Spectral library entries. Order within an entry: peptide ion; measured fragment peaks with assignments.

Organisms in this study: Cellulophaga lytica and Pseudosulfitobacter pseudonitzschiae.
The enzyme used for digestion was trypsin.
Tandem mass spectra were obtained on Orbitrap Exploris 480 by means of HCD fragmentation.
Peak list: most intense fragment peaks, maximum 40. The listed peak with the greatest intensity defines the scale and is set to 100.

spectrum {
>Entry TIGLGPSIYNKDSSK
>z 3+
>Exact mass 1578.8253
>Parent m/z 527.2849
Ion m/z      int          assignment
101.07       8
120.08       4
127.09       4
129.10       17           y1-H2O
130.09       4            y1-NH3
136.08       6            immonium Y
143.12       13           int(IG-CO)
147.11       13           y1
171.11       5            int(IG)
185.09       4            int(PS)
187.14       100          a2
215.14       15           b2
233.10       4
244.17       22           a3
272.16       5            b3
275.21       4
310.18       13
315.20       9
321.18       9            y3
436.20       4            y4
518.26       13
551.32       6
564.30       4            y5
569.79       22           y10 2+
589.79       4            y11-NH3 2+
598.30       44           y11 2+
655.34       5
664.40       5
665.83       7
666.34       4
674.47       4
678.34       9            y6
683.35       35           y13 2+
753.37       6
793.45       7
841.41       27           y7
954.49       10           y8
1041.52      10           y9
1138.57      4            y10
1195.59      6            y11
}
Confidence: very strong